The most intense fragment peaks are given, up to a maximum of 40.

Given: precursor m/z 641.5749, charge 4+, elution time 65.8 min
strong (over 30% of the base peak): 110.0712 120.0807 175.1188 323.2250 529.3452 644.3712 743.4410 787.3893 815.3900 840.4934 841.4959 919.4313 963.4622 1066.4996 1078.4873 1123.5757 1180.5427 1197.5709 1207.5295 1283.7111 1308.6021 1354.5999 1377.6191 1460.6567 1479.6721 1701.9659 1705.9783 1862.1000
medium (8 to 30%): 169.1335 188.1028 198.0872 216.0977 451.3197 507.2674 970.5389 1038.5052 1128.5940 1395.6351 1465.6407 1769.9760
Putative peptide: [+304.2071]-HETDMFNQSTVEPVDQLLR
Conf.: fairly high, 90%
PTMs: a TMTpro tag on the N-terminus
Calculated mass: 2562.2709 Da
Taxon: Rattus norvegicus
Residues the ladder does not order: H1-D4, M5-E12, Q16-L18
Explained peaks:
- y1, 175.12
- y4, 529.35
- y5, 644.37
- y6, 743.44
- y7, 840.49
- b4, 787.39
- imm. H, 110.07
- imm. F, 120.08

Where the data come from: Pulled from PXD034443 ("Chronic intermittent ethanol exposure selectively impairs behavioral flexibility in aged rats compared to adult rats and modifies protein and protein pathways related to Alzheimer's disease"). The sample was prepared from Rattus norvegicus. Experimental condition: material: hippocampus; time: young adult (8 weeks old at start); tmt mix: ethanol gavage and water gavage rats; fraction: 18. Enzymatic digestion was performed using trypsin. These spectra were measured on Q Exactive HF.